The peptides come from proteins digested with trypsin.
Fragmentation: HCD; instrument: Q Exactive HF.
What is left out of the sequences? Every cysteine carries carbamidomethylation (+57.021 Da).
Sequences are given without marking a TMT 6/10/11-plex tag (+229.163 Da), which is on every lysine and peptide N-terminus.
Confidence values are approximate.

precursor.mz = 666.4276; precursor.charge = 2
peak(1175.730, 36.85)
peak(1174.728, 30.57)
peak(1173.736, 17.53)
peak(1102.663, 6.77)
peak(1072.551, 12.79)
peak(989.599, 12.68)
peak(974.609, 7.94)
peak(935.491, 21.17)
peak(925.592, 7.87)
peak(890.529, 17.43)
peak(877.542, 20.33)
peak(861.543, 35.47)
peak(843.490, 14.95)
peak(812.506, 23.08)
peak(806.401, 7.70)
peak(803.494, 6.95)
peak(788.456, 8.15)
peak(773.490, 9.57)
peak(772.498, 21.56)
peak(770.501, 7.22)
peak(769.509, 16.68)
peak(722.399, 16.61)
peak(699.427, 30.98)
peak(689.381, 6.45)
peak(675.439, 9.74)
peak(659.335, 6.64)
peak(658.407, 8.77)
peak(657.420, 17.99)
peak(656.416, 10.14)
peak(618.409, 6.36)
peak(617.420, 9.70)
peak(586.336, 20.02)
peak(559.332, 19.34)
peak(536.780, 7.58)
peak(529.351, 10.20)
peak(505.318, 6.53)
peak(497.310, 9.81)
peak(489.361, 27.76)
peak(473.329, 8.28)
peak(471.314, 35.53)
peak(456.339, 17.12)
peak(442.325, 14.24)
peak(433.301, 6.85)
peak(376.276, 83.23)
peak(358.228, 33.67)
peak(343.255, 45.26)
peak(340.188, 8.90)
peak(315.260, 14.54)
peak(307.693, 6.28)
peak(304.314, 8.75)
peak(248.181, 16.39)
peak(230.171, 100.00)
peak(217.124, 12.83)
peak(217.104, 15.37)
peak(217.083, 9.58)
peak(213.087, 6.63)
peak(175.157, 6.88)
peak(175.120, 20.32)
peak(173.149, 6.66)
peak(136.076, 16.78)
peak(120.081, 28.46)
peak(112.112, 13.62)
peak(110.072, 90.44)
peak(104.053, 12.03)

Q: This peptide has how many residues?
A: 7 residues.

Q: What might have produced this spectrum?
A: LVSQWIK (99%)

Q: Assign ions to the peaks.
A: 376.276: y1 | 489.361: y2 | 675.439: y3 | 803.494: y4 | 890.529: y5 | 989.599: y6 | 343.255: b1 | 442.325: b2 | 529.351: b3 | 657.420: b4 | 843.490: b5 | 658.407: y3-NH3 | 315.260: a1 | 230.171: whole tag
Likely also present: DQLLLLHNQLLYER (3+, m/z 666.39): 175.120: y1 | 586.336: b3 | 699.427: b4 | 812.506: b5 | 925.592: b6 | 935.491: y7 | 1072.551: y8